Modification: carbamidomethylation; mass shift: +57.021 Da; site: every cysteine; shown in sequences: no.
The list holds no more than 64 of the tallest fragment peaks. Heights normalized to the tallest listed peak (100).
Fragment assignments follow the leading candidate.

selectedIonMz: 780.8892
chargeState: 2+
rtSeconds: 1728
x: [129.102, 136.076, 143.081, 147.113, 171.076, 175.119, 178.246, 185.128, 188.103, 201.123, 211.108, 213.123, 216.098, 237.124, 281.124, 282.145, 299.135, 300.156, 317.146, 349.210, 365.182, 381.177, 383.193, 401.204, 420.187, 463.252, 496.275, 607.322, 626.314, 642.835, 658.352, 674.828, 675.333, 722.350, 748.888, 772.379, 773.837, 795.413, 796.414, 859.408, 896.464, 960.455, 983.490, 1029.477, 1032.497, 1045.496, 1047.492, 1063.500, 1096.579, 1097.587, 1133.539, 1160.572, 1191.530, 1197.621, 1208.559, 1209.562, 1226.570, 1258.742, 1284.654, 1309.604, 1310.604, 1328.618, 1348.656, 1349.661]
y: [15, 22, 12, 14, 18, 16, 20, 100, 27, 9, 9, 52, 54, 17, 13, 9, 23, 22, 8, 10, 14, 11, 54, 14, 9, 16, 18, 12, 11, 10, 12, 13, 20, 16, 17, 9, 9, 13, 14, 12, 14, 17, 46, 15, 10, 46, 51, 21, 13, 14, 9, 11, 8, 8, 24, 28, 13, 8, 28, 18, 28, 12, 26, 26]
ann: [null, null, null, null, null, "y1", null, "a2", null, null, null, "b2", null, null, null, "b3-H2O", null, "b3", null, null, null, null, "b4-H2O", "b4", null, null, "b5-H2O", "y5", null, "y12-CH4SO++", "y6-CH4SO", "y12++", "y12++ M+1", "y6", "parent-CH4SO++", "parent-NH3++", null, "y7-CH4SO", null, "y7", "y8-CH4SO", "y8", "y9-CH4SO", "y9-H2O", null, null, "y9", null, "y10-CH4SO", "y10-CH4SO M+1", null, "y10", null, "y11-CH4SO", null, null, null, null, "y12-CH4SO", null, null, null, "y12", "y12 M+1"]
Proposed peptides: {"[+26.0157]-SVSTISTHDM[+15.9949]ATLR": "80%"}
Observed mass: 1559.764 Da

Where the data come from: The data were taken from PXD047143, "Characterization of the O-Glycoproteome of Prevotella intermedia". Sample from Prevotella intermedia ATCC 25611 = DSM 20706. The sample: strain: ATCC 25611. Digestion was done with trypsin. Note that the instrument was Orbitrap Fusion Lumos.